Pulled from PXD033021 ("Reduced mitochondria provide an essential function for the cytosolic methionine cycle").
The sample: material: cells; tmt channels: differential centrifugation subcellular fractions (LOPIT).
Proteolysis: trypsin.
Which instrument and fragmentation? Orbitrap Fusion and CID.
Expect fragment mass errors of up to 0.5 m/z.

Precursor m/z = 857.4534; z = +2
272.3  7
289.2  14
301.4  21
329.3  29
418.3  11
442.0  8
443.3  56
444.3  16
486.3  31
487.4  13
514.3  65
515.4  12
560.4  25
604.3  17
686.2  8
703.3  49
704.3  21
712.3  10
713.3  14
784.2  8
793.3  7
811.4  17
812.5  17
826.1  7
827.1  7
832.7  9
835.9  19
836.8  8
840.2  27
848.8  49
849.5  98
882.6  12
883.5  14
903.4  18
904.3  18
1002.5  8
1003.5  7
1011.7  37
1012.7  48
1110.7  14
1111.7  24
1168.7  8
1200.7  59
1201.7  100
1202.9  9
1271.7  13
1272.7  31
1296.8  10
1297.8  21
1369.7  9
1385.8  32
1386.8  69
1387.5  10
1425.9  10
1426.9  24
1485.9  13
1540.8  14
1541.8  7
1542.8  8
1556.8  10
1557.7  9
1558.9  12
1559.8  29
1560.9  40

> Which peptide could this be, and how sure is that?
(+229.16)-VNAPTVAEVGEENR
Probability: 99%

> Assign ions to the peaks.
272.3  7 [y2-NH3]
289.2  14 [y2]
301.4  21 [a1]
329.3  29 [b1]
418.3  11 [y3]
442.0  8 [unknown]
443.3  56 [b2]
444.3  16 [b2 13C]
486.3  31 [a3]
487.4  13 [unknown]
514.3  65 [b3]
515.4  12 [b3 13C]
560.4  25 [unknown]
604.3  17 [y5]
686.2  8 [y6-NH3]
703.3  49 [y6]
704.3  21 [y6 13C]
712.3  10 [b5]
713.3  14 [unknown]
784.2  8 [unknown]
793.3  7 [b6-H2O]
811.4  17 [b6]
812.5  17 [unknown]
826.1  7 [unknown]
827.1  7 [unknown]
832.7  9 [y7]
835.9  19 [unknown]
836.8  8 [unknown]
840.2  27 [unknown]
848.8  49 [precursor-H2O^2]
849.5  98 [unknown]
882.6  12 [b7]
883.5  14 [unknown]
903.4  18 [y8]
904.3  18 [unknown]
1002.5  8 [y9]
1003.5  7 [y9 13C]
1011.7  37 [b8]
1012.7  48 [unknown]
1110.7  14 [b9]
1111.7  24 [unknown]
1168.7  8 [unknown]
1200.7  59 [y11]
1201.7  100 [unknown]
1202.9  9 [unknown]
1271.7  13 [y12]
1272.7  31 [unknown]
1296.8  10 [b11]
1297.8  21 [unknown]
1369.7  9 [unknown]
1385.8  32 [y13]
1386.8  69 [unknown]
1387.5  10 [unknown]
1425.9  10 [b12]
1426.9  24 [unknown]
1485.9  13 [unknown]
1540.8  14 [unknown]
1541.8  7 [unknown]
1542.8  8 [unknown]
1556.8  10 [unknown]
1557.7  9 [unknown]
1558.9  12 [unknown]
1559.8  29 [unknown]
1560.9  40 [unknown]

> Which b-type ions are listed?
b1, b2, b3, b5, b6, b7, b8, b9, b11 and b12.

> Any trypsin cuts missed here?
None were missed.

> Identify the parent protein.
Nucleolar RNA-associated family protein (PAPYR_12486, A0ABQ8U1U5), residues 838 to 851.